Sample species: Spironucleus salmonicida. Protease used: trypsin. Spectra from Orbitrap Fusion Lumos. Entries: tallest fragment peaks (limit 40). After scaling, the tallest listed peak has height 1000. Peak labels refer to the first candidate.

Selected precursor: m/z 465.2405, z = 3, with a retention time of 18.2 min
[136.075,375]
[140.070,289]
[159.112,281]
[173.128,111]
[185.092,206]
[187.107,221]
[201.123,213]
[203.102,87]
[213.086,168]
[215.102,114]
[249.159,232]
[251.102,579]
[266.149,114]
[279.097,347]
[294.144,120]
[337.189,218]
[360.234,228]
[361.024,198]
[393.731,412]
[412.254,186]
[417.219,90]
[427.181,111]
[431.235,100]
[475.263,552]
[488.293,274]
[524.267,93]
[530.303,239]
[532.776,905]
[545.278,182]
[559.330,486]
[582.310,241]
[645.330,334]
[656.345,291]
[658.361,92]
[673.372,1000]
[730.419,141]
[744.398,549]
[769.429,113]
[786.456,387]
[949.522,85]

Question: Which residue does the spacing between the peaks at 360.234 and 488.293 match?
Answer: A difference of 128.059 is observed; it matches glutamine (Q), residue mass 128.059.

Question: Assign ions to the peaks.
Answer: 136.075 = Imm-Y | 173.128 = internal-TV-CO | 201.123 = internal-TV | 203.102 = a2 | 213.086 = b2-H2O | 215.102 = internal-VD | 251.102 = internal-DY-CO | 279.097 = internal-DY | 337.189 = y6^2+ | 360.234 = y3 | 393.731 = y7^2+ | 427.181 = b4-H2O | 475.263 = y8^2+ | 488.293 = y4 | 524.267 = y9-NH3^2+ | 532.776 = y9^2+ | 559.330 = y5 | 582.310 = y10^2+ | 656.345 = y6-NH3 | 673.372 = y6 | 769.429 = y7-NH3 | 786.456 = y7 | 949.522 = y8

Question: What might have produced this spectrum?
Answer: {"ETVDYLNAQGRK": "99%"}
Looks chimeric with: SVVDINQR [z=2] - 187.107 = b2 | 417.219 = y3 | 530.303 = y4 | 645.330 = y5 | 744.398 = y6